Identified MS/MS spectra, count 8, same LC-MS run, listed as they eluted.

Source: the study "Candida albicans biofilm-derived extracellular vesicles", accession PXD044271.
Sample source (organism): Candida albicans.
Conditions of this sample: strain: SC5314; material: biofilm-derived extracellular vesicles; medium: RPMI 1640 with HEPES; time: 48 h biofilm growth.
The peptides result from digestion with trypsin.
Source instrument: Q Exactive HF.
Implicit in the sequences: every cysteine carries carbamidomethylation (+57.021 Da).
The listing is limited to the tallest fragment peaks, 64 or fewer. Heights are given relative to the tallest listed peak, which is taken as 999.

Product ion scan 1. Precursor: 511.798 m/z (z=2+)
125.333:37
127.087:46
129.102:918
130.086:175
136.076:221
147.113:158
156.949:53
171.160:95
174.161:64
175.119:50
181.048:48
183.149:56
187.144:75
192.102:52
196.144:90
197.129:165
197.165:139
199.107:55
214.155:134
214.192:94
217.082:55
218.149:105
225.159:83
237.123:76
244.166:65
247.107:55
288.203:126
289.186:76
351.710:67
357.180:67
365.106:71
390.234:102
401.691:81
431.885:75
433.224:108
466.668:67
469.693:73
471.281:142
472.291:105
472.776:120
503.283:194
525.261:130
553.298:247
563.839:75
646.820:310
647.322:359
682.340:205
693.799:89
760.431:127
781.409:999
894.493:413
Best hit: KIVEYTAAK (confidence 0.99)
Chemical formula: C47H79N11O14
Monoisotopic mass: 1021.5808 Da
Order taken from the database: none
Marked peaks: y7 781.409, y1-H2O 129.102, y8 894.493, y5 553.298, Y immonium 136.076, y6 682.340, parent-NH3²⁺ 503.283, y1-NH3 130.086, y1 147.113, y2 218.149, y4 390.234, a2 214.192, b2-NH3 225.159, y3 289.186

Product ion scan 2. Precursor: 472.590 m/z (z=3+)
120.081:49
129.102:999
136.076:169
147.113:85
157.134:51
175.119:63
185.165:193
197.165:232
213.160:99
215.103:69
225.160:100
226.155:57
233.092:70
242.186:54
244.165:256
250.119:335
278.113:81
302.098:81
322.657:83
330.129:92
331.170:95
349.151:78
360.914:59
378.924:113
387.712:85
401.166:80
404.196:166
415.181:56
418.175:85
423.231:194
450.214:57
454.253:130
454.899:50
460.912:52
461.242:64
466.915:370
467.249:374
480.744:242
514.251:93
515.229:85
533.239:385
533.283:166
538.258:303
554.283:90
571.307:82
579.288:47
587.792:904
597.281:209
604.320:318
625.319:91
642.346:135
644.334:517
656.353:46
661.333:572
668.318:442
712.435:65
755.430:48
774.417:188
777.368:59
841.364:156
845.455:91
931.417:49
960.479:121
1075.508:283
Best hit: KIVDDALKECPK (confidence 0.99)
Chemical formula: C61H106N16O20S
Monoisotopic mass: 1414.7490 Da
Order taken from the database: none
Marked peaks: y1-H2O 129.102, y10²⁺ 587.792, y5 661.333, y11²⁺ 644.334, y4 533.239, parent-NH3³⁺ M+1 467.249, parent-NH3³⁺ 466.915, y9²⁺ 538.258, y9 1075.508, y2 244.165, y8²⁺ 480.744, y7²⁺ 423.231, internal IV-CO 185.165, y6 774.417, y3 404.196, b6 642.346, y8 960.479, b2-NH3 225.160, internal IV 213.160, y5²⁺ 331.170, internal VDD 330.129, y7 845.455, b6-NH3 625.319, b5-NH3 554.283, y6²⁺ 387.712, y1 147.113, y4-H2O 515.229, internal KEC 418.175, y5-NH3²⁺ 322.657, b5 571.307, internal DDA 302.098, internal VDDA 401.166, internal VD 215.103, y2-H2O 226.155, internal DDAL 415.181, b2 242.186, b7 755.430

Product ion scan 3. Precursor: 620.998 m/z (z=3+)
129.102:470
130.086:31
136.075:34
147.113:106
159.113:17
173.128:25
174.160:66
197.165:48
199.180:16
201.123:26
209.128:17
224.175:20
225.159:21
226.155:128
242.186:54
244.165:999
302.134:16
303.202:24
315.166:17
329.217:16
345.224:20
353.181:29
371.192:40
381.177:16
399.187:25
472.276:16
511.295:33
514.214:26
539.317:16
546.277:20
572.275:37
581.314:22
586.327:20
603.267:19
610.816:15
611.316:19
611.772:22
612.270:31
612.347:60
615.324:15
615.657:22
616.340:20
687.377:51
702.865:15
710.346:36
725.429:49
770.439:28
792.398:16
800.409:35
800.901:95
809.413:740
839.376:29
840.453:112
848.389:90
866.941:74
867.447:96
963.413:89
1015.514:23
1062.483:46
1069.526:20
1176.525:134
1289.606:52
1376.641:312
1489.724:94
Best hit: KISINVDFERSNVDPK (confidence 0.90)
Chemical formula: C81H133N23O27
Monoisotopic mass: 1859.9741 Da
Order taken from the database: N5-D7, F8-D14
Marked peaks: y2 244.165, b14²⁺ 809.413, y1-H2O 129.102, y2-H2O 226.155, y1 147.113, y15²⁺ M+1 867.447, b14-NH3²⁺ 800.901, y15²⁺ 866.941, b2 242.186, y12²⁺ 710.346, b14-H2O²⁺ 800.409, y1-NH3 130.086, b7 770.439, internal IS 201.123, internal IS-CO 173.128, parent-NH3³⁺ M+1 615.657, b2-NH3 225.159, b2-H2O 224.175, y9²⁺ 546.277, internal SIN 315.166, b3 329.217, b5-NH3 539.317, parent-NH3³⁺ 615.324

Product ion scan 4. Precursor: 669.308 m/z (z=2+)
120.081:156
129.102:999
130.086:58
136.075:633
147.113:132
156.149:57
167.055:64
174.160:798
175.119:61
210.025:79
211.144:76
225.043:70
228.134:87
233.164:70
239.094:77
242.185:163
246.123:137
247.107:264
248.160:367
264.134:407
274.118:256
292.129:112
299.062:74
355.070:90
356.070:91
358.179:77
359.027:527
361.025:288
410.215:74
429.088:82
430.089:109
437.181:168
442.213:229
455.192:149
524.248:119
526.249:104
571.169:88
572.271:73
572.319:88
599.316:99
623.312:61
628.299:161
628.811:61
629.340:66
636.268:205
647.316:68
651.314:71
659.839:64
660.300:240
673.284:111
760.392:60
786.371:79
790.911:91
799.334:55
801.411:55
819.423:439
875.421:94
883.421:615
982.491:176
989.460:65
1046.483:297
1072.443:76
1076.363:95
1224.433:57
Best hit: QYYPLM(+15.99)YDTK (confidence 0.99)
Chemical formula: C62H88N12O19S
Monoisotopic mass: 1336.6009 Da
Order taken from the database: Q1-Y2, Y7-D8
Marked peaks: y1-H2O 129.102, Y immonium 136.075, y7 883.421, y7-CH4SO 819.423, a2 264.134, y2 248.160, y8 1046.483, b2-H2O 274.118, parent-H2O²⁺ 660.300, y7²⁺ 442.213, internal PLM(+15.99)YD 636.268, y8-CH4SO 982.491, b3-H2O 437.181, b3 455.192, y1 147.113, b2 292.129, y5 673.284, y4 526.249, y6 786.371, internal PLM(+15.99) 358.179, b8-H2O 1072.443, y7-CH4SO²⁺ 410.215, b5-H2O 647.316, y1-NH3 130.086

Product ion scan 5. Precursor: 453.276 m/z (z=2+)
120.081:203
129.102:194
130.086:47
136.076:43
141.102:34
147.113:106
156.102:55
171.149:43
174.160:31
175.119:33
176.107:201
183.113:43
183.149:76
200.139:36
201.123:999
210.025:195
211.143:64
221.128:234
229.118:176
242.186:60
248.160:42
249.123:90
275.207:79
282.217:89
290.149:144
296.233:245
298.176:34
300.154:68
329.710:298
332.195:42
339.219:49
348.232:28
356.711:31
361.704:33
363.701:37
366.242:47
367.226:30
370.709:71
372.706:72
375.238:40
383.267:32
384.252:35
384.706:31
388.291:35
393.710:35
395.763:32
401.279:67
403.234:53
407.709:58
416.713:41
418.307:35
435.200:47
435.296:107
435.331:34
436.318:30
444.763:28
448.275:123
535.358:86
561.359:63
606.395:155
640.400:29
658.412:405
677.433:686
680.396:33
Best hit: DIAAFLKK (confidence 0.99)
Chemical formula: C43H72N10O11
Monoisotopic mass: 904.5382 Da
Order taken from the database: none
Marked peaks: a2 201.123, y6 677.433, F immonium 120.081, y1-H2O 129.102, b2 229.118, y5 606.395, internal AAF 290.149, y1 147.113, y4 535.358, y2 275.207, b3 300.154, internal LK 242.186, internal IAAF 403.234, y6²⁺ 339.219, y1-NH3 130.086, internal AFL 332.195, y3 388.291, y7²⁺ 395.763, parent-NH3²⁺ 444.763

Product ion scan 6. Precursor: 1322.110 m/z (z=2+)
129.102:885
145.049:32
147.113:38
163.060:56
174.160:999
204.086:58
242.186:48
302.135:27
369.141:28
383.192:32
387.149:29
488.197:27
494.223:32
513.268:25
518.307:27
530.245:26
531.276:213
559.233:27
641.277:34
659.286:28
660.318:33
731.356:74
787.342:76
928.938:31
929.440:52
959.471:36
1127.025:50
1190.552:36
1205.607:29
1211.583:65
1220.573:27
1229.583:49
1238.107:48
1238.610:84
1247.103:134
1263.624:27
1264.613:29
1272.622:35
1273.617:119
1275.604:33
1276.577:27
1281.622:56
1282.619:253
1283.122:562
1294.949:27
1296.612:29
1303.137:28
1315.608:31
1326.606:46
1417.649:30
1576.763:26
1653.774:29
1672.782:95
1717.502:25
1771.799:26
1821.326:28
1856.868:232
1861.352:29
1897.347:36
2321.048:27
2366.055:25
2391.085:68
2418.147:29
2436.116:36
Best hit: EVATEEQPSPSADITEEVAEPTADK (confidence 0.90)
Chemical formula: C110H175N27O48
Monoisotopic mass: 2642.2083 Da
Order taken from the database: E1-E5, P8-S9, P10-E16, E17-V18, P21-D24
Marked peaks: y1-H2O 129.102, y18 1856.868, y5 531.276, y16 1672.782, b7 787.342, y7 731.356, y18²⁺ M+1 929.440, y1 147.113, y9 959.471, b6-H2O 641.277, y6 660.318, b4-H2O 383.192, y18²⁺ 928.938, b6 659.286, b5 530.245, y5-H2O 513.268

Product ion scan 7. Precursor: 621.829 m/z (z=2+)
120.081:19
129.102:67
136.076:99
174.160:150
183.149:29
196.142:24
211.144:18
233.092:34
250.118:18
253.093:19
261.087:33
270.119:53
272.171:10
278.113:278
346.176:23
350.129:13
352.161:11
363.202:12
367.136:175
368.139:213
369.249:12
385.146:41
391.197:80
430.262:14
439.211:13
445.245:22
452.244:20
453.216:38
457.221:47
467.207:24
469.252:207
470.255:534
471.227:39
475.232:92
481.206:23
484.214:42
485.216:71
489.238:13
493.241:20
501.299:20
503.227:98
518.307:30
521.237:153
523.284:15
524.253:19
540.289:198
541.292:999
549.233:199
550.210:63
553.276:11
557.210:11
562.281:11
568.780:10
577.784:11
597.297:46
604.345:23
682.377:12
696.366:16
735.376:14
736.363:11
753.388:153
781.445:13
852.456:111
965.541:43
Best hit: YNIVGVIVDHN (confidence 0.99)
Chemical formula: C56H87N15O17
Monoisotopic mass: 1241.6404 Da
Order taken from the database: Y1-N2, H10-N11
Marked peaks: b2 278.113, y3-H2O 367.136, y7 753.388, y8 852.456, Y immonium 136.076, b3 391.197, y2 270.119, y5 597.297, y9 965.541, y4 484.214, y3 385.146, b2-NH3 261.087, y2-NH3 253.093, a2 250.118, y6 696.366, y7-H2O 735.376, internal IVGV 369.249, a3 363.202, internal VDH 352.161, y7-NH3 736.363

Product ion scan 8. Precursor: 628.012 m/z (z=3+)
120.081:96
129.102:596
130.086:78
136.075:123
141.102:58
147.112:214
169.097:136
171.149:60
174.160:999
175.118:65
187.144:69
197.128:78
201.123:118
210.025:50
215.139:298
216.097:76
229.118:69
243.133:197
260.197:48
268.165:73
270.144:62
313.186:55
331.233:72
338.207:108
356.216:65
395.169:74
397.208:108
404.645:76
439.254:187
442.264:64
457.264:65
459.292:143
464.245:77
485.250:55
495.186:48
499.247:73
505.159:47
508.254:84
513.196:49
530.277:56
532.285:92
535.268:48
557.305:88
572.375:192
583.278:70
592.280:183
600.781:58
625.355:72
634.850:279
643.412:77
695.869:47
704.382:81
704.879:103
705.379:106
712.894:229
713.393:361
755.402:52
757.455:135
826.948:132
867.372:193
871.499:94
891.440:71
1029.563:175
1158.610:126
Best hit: ELLTPAVEGTNNALQAIK (confidence 0.99)
Chemical formula: C82H140N22O28
Monoisotopic mass: 1881.0207 Da
Order taken from the database: E1-L2, P5-A6, G9-T10
Marked peaks: y1-H2O 129.102, y14²⁺ 713.393, a2 215.139, y1 147.112, b2 243.133, y5 572.375, b4-H2O 439.254, y10 1029.563, y4 459.292, y7 757.455, y11 1158.610, b3-H2O 338.207, internal PAVE 397.208, y14-NH3²⁺ M+1 705.379, y14-NH3²⁺ 704.879, y8 871.499, y14-H2O²⁺ 704.382, y1-NH3 130.086, y6 643.412, internal PAV 268.165, b6 625.355, y3 331.233, b4 457.264, b3 356.216, y4-NH3 442.264, internal TPA 270.144, internal ALQ 313.186, y15-NH3²⁺ 755.402, y2 260.197